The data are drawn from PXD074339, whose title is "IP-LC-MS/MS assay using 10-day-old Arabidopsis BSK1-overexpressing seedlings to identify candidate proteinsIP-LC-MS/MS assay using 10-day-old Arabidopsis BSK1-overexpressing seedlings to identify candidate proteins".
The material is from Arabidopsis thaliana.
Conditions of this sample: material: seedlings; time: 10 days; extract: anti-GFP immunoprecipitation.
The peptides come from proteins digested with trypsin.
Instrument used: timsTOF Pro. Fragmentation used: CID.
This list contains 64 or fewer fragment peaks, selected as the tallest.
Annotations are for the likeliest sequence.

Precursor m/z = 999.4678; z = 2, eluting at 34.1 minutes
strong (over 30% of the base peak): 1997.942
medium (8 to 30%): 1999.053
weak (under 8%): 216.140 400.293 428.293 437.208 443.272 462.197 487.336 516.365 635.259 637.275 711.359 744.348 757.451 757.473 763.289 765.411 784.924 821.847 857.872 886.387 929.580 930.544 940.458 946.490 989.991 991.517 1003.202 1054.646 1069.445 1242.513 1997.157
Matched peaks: 635.259 y5; 1069.445 y9; 428.293 b4; 757.451 b7; 400.293 a4
What it could be:
1. SKVISELGDSAFEDQC[Carbamidomethyl]GR	60%